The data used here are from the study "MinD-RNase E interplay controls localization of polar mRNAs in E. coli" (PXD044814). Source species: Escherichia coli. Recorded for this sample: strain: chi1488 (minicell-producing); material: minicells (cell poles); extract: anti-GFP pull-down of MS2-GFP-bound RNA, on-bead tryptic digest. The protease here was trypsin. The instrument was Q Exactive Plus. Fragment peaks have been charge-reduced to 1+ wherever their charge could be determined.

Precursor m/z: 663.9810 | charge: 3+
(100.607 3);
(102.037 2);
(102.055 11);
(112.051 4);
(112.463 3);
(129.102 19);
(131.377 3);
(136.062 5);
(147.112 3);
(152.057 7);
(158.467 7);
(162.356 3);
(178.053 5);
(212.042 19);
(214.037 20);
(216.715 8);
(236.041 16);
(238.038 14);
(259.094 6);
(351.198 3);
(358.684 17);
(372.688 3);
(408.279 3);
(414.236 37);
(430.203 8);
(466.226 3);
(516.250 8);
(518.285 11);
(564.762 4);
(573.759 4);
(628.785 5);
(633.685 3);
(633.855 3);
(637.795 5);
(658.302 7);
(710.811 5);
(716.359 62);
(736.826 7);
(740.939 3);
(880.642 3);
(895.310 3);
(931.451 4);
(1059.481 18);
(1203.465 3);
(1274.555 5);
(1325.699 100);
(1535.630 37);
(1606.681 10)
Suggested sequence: [Gln->pyro-Glu]-QRLHPEDAESQPLTDDR
Posterior probability: 0.90
Other contenders: none
Mods: cyclisation to pyroglutamate on the N-terminus
Chemical formula: C82H128N26O32
Mass error: +1.2 ppm
Intensity explained: 32%
Bonds covered: 6 of 16
Protein: Deoxyguanosinetriphosphate triphosphohydrolase (dgt, Q8X8Y9)
Location: 138-154
Taxon: Escherichia coli
Residues the ladder does not order: Q1-H4, P5-E6, A8-E9, P12-R17
Assignments: y6+ = 716.359; y6++ = 358.684; y8+ = 931.451; y8++ = 466.226; y13++ = 736.826; b4+ = 518.285; b6++ = 372.688; b7++ = 430.203; b9+ = 1059.481; b10++ = 573.759; b11+ = 1274.555; b11++ = 637.795; b10-H2O++ = 564.762; b11-H2O++ = 628.785; precursor-NH3+++ = 658.302; imm E = 102.055